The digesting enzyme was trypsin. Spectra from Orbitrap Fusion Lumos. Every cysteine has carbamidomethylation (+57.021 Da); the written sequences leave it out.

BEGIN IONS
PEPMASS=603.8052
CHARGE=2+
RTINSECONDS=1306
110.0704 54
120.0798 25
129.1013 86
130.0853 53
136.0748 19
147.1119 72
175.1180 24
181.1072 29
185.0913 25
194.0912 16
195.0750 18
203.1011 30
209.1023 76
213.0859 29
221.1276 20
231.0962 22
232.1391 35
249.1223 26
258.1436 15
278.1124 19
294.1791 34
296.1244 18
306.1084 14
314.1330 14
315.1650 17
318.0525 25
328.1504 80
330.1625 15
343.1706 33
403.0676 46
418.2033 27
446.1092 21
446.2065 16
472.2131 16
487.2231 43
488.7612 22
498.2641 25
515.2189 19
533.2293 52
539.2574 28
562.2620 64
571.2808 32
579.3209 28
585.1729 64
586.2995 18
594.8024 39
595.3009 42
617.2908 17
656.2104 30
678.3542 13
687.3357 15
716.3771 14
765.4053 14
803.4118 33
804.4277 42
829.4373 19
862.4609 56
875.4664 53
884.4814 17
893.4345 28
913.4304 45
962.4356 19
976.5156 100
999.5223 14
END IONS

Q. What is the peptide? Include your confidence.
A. (ac)-STTAQRPEFK [0.99]

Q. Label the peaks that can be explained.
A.
- 120.0798: immonium F
- 129.1013: y1-H2O
- 130.0853: y1-NH3
- 147.1119: y1
- 203.1011: a2
- 213.0859: b2-H2O
- 231.0962: b2
- 294.1791: y2
- 314.1330: b3-H2O
- 488.7612: y8²⁺
- 594.8024: precursor-H2O²⁺
- 595.3009: precursor-H2O²⁺ M+1
- 687.3357: b6
- 804.4277: y6
- 875.4664: y7
- 913.4304: b8
- 976.5156: y8

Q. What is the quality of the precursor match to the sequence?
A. Error in ppm: -6.8 (calculated m/z 603.8093).